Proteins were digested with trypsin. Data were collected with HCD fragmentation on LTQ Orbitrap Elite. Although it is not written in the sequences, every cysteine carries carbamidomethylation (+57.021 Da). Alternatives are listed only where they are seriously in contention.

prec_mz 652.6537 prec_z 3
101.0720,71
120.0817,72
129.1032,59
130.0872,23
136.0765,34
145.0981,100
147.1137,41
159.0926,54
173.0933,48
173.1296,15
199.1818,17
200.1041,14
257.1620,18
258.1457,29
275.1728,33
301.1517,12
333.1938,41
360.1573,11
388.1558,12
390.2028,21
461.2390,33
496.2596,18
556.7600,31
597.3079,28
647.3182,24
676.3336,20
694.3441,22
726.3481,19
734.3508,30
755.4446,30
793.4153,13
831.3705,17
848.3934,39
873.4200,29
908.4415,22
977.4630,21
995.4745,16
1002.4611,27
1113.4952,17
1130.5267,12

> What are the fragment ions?
immonium Q at 101.0720, immonium F at 120.0817, y1-H2O at 129.1032, y1-NH3 at 130.0872, y1 at 147.1137, immonium W at 159.0926, y2-H2O at 257.1620, y2-NH3 at 258.1457, y2 at 275.1728, y3 at 390.2028, y4 at 461.2390, y5 at 647.3182, b6-H2O at 676.3336, b6 at 694.3441, y6 at 734.3508, b7 at 793.4153, y7-NH3 at 831.3705, y7 at 848.3934, b8 at 908.4415, b9-H2O at 977.4630, b9 at 995.4745

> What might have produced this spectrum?
KFTESTVDSLNSWADQK
Match confidence: very high
Not ruled out: nothing close
Apparently also in the isolation window: TAQEFETYWK, charge 2, m/z 651.81; its peaks: b2 at 173.0933, b3 at 301.1517, y2 at 333.1938, y3 at 496.2596, y4 at 597.3079, y5 at 726.3481, y6 at 873.4200, y7 at 1002.4611, y8 at 1130.5267